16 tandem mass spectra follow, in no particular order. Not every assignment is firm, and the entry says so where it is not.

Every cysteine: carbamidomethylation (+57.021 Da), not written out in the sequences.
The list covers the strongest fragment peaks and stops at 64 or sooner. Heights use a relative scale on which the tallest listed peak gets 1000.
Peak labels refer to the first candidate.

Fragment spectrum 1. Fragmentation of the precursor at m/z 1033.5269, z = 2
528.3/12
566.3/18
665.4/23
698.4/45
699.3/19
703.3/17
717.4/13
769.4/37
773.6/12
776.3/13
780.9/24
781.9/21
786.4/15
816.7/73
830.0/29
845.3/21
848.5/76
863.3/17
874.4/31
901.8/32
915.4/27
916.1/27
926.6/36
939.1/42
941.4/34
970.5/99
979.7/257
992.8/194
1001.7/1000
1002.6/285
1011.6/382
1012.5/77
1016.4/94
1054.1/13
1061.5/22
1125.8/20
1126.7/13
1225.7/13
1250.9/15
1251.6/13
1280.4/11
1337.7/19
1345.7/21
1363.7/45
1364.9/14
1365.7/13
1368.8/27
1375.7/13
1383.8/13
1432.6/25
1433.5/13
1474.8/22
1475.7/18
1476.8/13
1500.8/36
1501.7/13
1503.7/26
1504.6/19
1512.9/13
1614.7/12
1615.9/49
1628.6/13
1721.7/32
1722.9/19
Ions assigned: none made
Proposed peptide: no peptide assigned

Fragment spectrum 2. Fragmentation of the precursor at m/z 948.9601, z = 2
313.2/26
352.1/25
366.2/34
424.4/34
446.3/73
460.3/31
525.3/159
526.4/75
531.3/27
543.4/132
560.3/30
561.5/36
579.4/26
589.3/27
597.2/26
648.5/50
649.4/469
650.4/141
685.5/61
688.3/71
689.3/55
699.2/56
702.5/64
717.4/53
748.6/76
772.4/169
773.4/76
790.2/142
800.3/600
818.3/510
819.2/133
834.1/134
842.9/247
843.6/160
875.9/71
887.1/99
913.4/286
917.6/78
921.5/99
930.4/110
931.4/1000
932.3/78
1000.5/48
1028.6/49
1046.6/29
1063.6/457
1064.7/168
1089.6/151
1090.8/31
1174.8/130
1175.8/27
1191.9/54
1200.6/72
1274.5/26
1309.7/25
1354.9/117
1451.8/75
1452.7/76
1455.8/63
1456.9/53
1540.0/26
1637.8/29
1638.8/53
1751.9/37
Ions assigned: b8+ = 931.4, y8+ = 1063.6, b8-H2O+ = 913.4, y13++ = 842.9, y8+ iso1 = 1064.7, b5-H2O+ = 525.3, y13-H2O++ or b7+ = 834.1, b5+ = 543.4, y9-NH3+ = 1174.8, y10+ = 1354.9, b8+ iso1 = 932.3, b12+ iso1 = 1452.7, b12+ = 1451.8, y3+ = 446.3, b6-H2O+ = 688.3, y11+ = 1455.8, y11+ iso1 = 1456.9, y4+ = 561.5, b4-H2O+ = 424.4, b13+ = 1637.8, y8-NH3+ = 1046.6, y9-NH3+ iso1 = 1175.8
Proposed peptide: [Delta:H(2)C(2)]-ADTQTYQPYNKDWIK [70%]

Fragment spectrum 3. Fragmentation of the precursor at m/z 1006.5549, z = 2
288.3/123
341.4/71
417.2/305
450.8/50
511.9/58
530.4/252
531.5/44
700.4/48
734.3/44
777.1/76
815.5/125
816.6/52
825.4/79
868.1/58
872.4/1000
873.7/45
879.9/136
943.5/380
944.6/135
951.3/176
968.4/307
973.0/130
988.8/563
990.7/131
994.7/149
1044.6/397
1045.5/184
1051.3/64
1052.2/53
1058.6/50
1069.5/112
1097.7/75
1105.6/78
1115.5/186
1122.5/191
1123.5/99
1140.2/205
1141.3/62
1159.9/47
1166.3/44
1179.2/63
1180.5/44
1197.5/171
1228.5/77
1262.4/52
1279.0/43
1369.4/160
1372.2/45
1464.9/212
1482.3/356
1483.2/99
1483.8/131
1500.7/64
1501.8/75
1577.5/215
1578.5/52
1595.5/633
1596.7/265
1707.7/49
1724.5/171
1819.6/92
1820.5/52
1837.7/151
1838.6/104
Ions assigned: y8+ = 872.4, b17+ = 1595.5, y10+ = 1044.6, y9+ = 943.5, b16+ = 1482.3, b10+ = 968.4, y3+ = 417.2, y16-NH3+ = 1596.7, y4+ = 530.4, b12-H2O+ = 1122.5, y11+ = 1115.5, y10+ iso1 = 1045.5, b10-NH3+ = 951.3, b13+ = 1197.5, b15+ = 1369.4, b19+ = 1837.7, y9+ iso1 = 944.6, y7+ = 815.5, y2+ = 288.3, b11+ = 1069.5, b19+ iso1 = 1838.6, b16+ iso1 = 1483.2, y12+ = 1228.5, b11-H2O+ = 1051.3, y15+ = 1500.7, b11-H2O+ iso1 = 1052.2, y7+ iso1 = 816.6, b18-NH3+ = 1707.7, y6+ = 700.4, y4+ iso1 = 531.5
Proposed peptide: AAE[Methyl]LIANSLATAGDGLIELR [80%]

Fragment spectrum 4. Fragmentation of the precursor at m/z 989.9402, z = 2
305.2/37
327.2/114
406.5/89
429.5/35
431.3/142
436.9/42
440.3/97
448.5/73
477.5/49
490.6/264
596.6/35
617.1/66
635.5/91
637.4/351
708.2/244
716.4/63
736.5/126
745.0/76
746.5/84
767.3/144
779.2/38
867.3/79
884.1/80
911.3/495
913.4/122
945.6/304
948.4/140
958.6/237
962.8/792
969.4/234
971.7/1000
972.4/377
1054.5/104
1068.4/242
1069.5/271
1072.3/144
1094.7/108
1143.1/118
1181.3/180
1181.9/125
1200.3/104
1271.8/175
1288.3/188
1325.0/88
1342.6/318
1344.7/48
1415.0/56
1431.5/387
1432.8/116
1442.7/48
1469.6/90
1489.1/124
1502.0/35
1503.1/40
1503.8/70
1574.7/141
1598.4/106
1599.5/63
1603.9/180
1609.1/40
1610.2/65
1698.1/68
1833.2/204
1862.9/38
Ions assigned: b8+ = 911.3, y12+ = 1431.5, y5+ = 637.4, b12+ = 1342.6, y6+ = 708.2, y9+ = 1068.4, y10+ = 1181.3, b11+ = 1271.8, b10+ = 1200.3, b6+ = 635.5, b6-H2O+ = 617.1, y12++ = 716.4, y11+ = 1344.7, y7+ = 779.2
Proposed peptide: [Delta:H(2)C(2)]-TYDAASYICEAAFDEVK [90%]

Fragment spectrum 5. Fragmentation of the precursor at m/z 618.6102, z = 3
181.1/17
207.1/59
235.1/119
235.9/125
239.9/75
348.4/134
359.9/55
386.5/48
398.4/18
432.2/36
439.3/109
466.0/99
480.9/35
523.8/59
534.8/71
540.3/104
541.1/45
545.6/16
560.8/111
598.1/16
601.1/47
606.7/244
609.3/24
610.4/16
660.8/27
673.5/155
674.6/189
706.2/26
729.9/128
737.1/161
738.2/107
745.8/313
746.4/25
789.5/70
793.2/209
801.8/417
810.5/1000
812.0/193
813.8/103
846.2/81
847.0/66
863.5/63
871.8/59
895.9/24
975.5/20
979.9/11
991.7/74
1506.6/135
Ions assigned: y13++ = 810.5, y13-H2O++ or b13-H2O++ = 801.8, y12++ = 745.8, y12-H2O++ = 737.1, b12+ = 1506.6, y3+ = 348.4, b2+ = 235.1, y9++ = 560.8, y14++ = 846.2, y8+ = 991.7, b7+ = 863.5, a2+ = 207.1, b7++ = 432.2
Proposed peptide: YAEQQNEE[Methyl]EKNENSK [40%] / YAEQQNEEE[Methyl]KNENSK [35%] / YAEQQNEEEKNE[Methyl]NSK [10%]
The fragments leave the site open.

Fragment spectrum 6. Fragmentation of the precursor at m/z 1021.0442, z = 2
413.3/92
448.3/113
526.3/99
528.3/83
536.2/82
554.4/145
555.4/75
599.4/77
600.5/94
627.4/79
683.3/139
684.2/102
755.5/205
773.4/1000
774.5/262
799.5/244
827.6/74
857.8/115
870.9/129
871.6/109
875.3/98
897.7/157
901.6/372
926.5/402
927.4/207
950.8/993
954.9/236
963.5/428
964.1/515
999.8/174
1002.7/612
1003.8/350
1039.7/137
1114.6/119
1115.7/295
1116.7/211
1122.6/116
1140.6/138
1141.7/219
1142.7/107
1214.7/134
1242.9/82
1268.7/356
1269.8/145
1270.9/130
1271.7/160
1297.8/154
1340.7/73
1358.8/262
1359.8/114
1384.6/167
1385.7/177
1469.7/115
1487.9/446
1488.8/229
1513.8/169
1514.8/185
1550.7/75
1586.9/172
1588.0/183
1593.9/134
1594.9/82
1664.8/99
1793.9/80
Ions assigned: y7+ = 773.4, y18++ = 950.8, y9+ = 1002.7, y14+ = 1487.9, b9+ = 926.5, y8+ = 901.6, b12+ = 1268.7, y9+ iso1 = 1003.8, y10+ = 1115.7, y7+ iso1 = 774.5, y13+ = 1358.8, a8+ = 799.5, y14+ iso1 = 1488.8, y10+ iso1 = 1116.7, b9+ iso1 = 927.4, y7-H2O+ = 755.5, y15+ iso1 = 1588.0, y15+ = 1586.9, y12+ = 1271.7, b17++ = 897.7, b12+ iso1 = 1269.8, b5+ = 554.4, b6+ = 683.3, b11+ = 1140.6, b10+ = 1039.7, y11+ = 1214.7, b15+ = 1593.9, b11-H2O+ = 1122.6, y13+ iso1 = 1359.8, y4+ = 448.3, a5+ = 526.3, b5-H2O+ = 536.2, b15+ iso1 = 1594.9, b17+ = 1793.9, y12-H2O++ = 627.4, b8+ = 827.6, y13-H2O+ = 1340.7
Proposed peptide: [Delta:H(2)C(2)]-DGQKVESGVLTKPVEAETK [70%]

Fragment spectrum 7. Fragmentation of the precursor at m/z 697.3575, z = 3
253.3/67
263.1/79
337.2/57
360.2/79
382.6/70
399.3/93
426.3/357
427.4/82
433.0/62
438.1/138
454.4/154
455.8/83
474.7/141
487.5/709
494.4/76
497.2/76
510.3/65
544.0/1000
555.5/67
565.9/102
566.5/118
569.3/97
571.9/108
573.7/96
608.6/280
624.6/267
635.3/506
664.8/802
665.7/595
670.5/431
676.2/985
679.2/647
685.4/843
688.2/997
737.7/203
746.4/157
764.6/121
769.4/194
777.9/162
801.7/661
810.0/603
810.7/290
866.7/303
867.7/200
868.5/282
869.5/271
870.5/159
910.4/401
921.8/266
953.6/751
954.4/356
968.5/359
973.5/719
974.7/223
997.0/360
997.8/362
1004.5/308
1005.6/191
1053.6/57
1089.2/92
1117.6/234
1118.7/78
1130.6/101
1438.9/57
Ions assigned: y9++ = 544.0, b12++ = 664.8, y16++ = 953.6, y8+ = 973.5, y8++ = 487.5, y13++ = 810.0, y5+ = 635.3, y15++ = 910.4, y17++ = 997.0, b9+ = 1004.5, y14++ = 866.7, y10++ = 608.6, b10+ = 1117.6, y8+ iso1 = 974.7, b9+ iso1 = 1005.6, b5-H2O+ = 454.4, b10+ iso1 = 1118.7, y6++ = 382.6
Proposed peptide: PSSSIQQM[Oxidation]EIPLKPAYER [99%]

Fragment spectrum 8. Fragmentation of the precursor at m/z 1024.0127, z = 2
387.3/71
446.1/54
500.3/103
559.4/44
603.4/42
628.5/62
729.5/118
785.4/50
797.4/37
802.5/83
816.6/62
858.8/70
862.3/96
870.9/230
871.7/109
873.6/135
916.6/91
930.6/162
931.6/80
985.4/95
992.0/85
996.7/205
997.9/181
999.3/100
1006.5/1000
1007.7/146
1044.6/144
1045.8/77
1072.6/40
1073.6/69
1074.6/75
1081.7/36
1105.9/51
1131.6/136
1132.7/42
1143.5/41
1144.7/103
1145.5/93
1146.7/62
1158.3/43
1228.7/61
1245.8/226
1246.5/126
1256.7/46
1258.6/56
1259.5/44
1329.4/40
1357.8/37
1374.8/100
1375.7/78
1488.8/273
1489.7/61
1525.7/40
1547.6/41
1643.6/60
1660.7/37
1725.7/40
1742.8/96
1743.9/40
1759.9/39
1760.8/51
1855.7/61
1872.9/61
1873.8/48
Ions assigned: y14+ = 1488.8, y12+ = 1245.8, y9+ = 930.6, y10+ = 1044.6, y11+ = 1131.6, y8+ = 873.6, y6+ = 729.5, y4+ = 500.3, y13+ = 1374.8, b16-NH3+ = 1742.8, b8-H2O+ = 985.4, b7+ = 916.6, b6+ = 802.5, y9+ iso1 = 931.6, y13+ iso1 = 1375.7, y10+ iso1 = 1045.8, y3+ = 387.3, y7+ = 816.6, y5+ = 628.5, y12-NH3+ = 1228.7, y14+ iso1 = 1489.7, b17+ = 1872.9, b16+ iso1 = 1760.8, b6-NH3+ = 785.4, b17+ iso1 = 1873.8, b4+ = 559.4, y11+ iso1 = 1132.7, b14+ = 1547.6, b16-NH3+ iso1 = 1743.9, b16+ = 1759.9, b15+ = 1660.7, y13-NH3+ = 1357.8
Proposed peptide: IW[Dioxidation]NLNENSNGGSTQLVLR [85%]

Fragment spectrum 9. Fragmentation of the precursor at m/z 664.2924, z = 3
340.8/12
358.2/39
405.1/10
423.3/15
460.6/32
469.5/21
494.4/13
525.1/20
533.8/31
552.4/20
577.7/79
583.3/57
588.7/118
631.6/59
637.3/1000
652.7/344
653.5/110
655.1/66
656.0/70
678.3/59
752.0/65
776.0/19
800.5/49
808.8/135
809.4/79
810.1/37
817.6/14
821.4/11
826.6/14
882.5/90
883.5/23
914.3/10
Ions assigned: y12++ = 808.8, y13+++ = 588.7, y13++ = 882.5, y6+ = 809.4, y11++ = 752.0, b3-NH3+ = 358.2, y7++ = 469.5, y4+ = 552.4
Proposed peptide: QVM[Oxidation]NMW[Dioxidation]SEQEKETFR [55%] / QVM[Oxidation]NM[Dioxidation]WSEQEKETFR [35%]
The fragments leave the site open.

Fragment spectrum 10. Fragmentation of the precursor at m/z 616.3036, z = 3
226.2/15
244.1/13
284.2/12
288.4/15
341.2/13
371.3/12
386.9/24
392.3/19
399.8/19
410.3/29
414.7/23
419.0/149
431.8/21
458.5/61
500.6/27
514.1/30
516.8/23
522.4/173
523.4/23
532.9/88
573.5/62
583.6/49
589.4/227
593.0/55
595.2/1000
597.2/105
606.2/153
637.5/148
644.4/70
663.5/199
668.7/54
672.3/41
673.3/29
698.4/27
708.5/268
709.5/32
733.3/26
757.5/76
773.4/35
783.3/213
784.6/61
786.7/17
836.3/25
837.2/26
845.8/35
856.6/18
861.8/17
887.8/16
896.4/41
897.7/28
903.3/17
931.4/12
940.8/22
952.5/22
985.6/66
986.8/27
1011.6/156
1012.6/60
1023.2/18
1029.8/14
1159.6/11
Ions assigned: y6+ = 708.5, b12++ = 663.5, y4+ = 522.4, b9+ = 1011.6, b11++ = 606.2, y7++ = 419.0, y5+ = 637.5, b11-H2O++ = 597.2, y9++ = 532.9, b9+ iso1 = 1012.6, y6+ iso1 = 709.5, y12++ = 733.3, b15++ = 837.2, y4+ iso1 = 523.4, y2+ = 288.4
Proposed peptide: [Delta:H(2)C(2)]-AGEVERDLDKADSM[Oxidation]IR [85%]

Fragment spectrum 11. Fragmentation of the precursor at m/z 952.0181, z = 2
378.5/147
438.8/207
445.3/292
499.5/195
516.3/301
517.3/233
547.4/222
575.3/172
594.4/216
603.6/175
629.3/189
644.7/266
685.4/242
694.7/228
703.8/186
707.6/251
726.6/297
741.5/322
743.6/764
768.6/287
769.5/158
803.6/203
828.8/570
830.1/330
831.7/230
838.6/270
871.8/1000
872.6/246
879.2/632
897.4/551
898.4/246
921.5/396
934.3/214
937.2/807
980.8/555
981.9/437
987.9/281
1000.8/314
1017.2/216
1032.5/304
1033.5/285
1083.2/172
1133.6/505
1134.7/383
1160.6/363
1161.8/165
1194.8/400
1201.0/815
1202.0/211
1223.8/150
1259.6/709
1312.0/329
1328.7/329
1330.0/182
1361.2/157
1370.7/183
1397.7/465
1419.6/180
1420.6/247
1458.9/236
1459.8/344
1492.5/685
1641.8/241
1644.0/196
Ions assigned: y9+ = 871.8, y7+ = 743.6, b12+ = 1259.6, b17++ = 879.2, b11+ = 1160.6, y13+ = 1328.7, y10+ = 1000.8, b9+ = 1032.5, y5+ = 516.3, y7-NH3+ = 726.6, y4+ = 445.3, b6-H2O+ = 685.4, b14+ = 1458.9, y16++ = 831.7, a5+ = 547.4, b16+ or y16-H2O+ = 1644.0, b13-NH3+ = 1370.7, b5+ = 575.3, b11+ iso1 = 1161.8
Proposed peptide: [Delta:H(2)C(2)]-SKGIYQSLEGAVQAGQLK [80%]

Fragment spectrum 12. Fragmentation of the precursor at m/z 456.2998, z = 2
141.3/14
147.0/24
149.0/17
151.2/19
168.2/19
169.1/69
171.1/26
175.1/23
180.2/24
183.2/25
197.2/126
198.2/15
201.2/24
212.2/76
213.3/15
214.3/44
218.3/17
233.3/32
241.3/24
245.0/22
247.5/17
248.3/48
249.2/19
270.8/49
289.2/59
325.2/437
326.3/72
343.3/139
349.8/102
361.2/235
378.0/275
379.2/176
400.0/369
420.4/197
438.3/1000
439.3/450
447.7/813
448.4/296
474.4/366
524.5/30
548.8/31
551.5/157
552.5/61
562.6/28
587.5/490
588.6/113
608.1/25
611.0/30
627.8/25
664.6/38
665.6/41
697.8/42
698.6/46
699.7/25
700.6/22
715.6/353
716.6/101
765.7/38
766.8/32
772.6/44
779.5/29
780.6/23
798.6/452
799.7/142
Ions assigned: b4+ = 438.3, precursor-H2O++ = 447.7, y5+ = 587.5, b3+ = 325.2, y4+ = 474.4, y6+ = 715.6, y7-H2O++ = 378.0, y3+ = 361.2, b4-H2O+ = 420.4, b5+ = 551.5, y3-H2O+ = 343.3, b2+ = 197.2, y5+ iso1 = 588.6, y6+ iso1 = 716.6, a2+ = 169.1, b5+ iso1 = 552.5, y2+ = 248.3, y6-NH3+ = 698.6, y7+ = 772.6, b6+ = 664.6, b7+ = 765.7, y6-NH3+ iso1 = 699.7
Proposed peptide: [Delta:H(2)C(2)]-IGQILLTK [50%]

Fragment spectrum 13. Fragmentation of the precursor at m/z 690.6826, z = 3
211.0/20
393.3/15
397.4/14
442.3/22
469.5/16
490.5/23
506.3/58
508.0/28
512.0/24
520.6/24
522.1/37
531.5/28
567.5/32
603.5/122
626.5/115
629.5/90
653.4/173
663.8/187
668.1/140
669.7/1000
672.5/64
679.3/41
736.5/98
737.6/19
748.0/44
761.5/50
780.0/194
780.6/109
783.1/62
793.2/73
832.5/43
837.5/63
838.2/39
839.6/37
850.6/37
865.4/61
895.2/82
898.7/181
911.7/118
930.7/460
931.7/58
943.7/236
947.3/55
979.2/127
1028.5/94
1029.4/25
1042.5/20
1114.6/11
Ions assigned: y15++ = 930.7, y12++ = 780.0, b11++ = 668.1, b10++ = 603.5, y6+ = 736.5, y8+ = 1028.5, y14++ = 895.2, y13++ = 837.5, b13++ = 783.1, y7+ = 865.4, y4+ = 506.3, b14++ = 839.6, b9++ = 522.1, y8+ iso1 = 1029.4, b2+ = 211.0, b9+ = 1042.5, y6+ iso1 = 737.6, b4+ = 397.4
Proposed peptide: [Delta:H(2)C(2)]-LAADDFRVKYETELAM[Oxidation]R [60%]

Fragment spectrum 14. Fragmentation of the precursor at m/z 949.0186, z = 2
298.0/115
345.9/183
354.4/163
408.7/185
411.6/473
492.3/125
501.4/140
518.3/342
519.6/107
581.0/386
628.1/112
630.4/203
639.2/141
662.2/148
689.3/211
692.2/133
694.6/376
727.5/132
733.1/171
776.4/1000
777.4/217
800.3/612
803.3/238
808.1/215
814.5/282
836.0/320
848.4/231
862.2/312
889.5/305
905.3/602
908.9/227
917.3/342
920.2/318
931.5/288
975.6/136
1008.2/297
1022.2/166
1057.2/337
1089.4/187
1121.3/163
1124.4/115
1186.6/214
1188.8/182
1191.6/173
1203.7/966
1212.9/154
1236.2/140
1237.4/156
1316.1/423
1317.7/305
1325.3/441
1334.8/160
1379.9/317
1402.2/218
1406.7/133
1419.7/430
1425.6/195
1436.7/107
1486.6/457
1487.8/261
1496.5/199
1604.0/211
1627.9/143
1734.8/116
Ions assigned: none made
Proposed peptide: not identified

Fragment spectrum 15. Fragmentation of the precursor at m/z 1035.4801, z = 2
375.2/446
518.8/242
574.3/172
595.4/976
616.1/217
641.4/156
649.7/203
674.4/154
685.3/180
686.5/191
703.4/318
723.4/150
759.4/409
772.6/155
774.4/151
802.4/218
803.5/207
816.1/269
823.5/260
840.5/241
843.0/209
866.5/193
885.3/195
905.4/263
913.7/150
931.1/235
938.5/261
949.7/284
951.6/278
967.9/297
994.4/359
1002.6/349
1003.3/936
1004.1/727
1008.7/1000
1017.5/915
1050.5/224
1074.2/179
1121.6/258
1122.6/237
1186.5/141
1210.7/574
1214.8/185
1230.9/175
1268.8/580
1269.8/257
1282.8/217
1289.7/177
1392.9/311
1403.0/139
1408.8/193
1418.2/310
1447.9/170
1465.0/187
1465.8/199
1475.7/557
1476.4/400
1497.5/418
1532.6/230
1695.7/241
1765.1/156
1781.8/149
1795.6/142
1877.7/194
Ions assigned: y9+ = 1008.7, y5+ = 595.4, y11+ = 1268.8, b13+ = 1475.7, y3+ = 375.2, b6+ = 703.4, y8+ = 951.6, y7+ = 823.5, y10+ = 1121.6, y11+ iso1 = 1269.8, b15+ = 1695.7, b14+ = 1532.6, b7+ = 802.4, y13-NH3+ = 1465.8, b6-H2O+ = 685.3, a7+ = 774.4
Proposed peptide: [Acetyl]-VADEMDVM[Oxidation]LGQEVGYSIR [85%]

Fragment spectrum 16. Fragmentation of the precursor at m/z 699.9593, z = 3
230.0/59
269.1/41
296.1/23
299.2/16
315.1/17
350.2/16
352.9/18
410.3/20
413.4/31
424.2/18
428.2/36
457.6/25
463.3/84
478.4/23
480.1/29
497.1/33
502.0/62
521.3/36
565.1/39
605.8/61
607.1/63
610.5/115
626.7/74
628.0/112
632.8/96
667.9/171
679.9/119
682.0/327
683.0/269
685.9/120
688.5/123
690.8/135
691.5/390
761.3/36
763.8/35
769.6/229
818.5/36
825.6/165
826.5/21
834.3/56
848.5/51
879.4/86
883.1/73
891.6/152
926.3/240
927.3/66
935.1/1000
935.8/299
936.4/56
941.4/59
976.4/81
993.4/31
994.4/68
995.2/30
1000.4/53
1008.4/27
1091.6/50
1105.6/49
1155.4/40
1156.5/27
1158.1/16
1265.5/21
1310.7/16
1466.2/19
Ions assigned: y16++ = 935.1, y16-H2O++ or y16-NH3++ = 926.3, y13++ = 769.6, y15++ = 891.6, b11++ = 610.5, y10++ = 632.8, y7+ = 879.4, y3+ = 463.3, y8-NH3+ = 976.4, b2+ = 230.0, b8+ = 834.3, b10+ = 1105.6, b15++ = 818.5, y8++ = 497.1, y8+ = 993.4
Proposed peptide: TKSDESGEE[Methyl]KNGDEDCQR [25%] / TKSDESGE[Methyl]EKNGDEDCQR [10%]
The fragments leave the site open.

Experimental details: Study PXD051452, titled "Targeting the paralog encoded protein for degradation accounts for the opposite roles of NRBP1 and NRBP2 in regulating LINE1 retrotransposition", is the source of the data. The analysed material came from Homo sapiens. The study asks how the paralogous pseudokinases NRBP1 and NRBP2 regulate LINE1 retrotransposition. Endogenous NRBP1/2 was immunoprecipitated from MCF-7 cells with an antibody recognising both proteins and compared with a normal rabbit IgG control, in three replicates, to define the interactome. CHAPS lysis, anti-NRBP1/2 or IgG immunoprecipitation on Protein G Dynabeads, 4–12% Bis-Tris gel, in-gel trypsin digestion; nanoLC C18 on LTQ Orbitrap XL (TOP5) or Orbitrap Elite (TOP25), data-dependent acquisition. The protein sample was treated with trypsin for digestion. The fragment scans are low resolution (about ±0.5 m/z).